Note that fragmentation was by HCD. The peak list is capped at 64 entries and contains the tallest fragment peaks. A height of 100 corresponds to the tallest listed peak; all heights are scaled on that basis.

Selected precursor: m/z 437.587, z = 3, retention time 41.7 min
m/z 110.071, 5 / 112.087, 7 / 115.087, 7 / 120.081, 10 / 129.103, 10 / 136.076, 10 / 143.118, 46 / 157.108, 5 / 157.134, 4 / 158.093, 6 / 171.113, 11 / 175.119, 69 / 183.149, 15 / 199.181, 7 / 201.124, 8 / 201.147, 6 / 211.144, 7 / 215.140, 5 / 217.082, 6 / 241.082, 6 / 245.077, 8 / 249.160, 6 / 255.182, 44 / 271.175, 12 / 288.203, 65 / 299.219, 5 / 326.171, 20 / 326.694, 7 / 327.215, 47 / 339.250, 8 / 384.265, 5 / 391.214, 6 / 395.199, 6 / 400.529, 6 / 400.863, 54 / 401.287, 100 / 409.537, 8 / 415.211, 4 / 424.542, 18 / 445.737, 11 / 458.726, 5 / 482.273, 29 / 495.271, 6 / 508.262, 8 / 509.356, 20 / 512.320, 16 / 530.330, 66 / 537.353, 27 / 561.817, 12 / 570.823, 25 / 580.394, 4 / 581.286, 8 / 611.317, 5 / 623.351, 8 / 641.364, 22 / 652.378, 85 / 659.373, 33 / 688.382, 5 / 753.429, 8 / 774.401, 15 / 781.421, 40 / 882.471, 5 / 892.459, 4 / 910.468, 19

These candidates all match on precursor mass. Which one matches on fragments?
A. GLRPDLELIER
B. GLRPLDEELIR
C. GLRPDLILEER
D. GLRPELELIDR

Option B.

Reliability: 99%
Assignments: 112.087 -> imm. R-NH3; 143.118 -> a2; 157.108 -> y1-H2O; 158.093 -> y1-NH3; 171.113 -> b2; 175.119 -> y1; 183.149 -> int PL-CO; 201.147 -> y3++; 211.144 -> int PL; 217.082 -> int DE-CO; 245.077 -> int DE; 271.175 -> y2-NH3; 288.203 -> y2; 299.219 -> a3; 326.171 -> int PLD; 326.694 -> b6++; 327.215 -> b3; 384.265 -> y3-NH3; 391.214 -> b7++; 401.287 -> y3; 482.273 -> int RPLD; 509.356 -> a5; 512.320 -> y4-H2O; 530.330 -> y4; 537.353 -> b5; 561.817 -> y9-H2O++; 570.823 -> y9++; 641.364 -> y5-H2O; 652.378 -> b6; 659.373 -> y5; 753.429 -> a7; 774.401 -> y6; 781.421 -> b7; 882.471 -> a8; 892.459 -> b8-H2O; 910.468 -> b8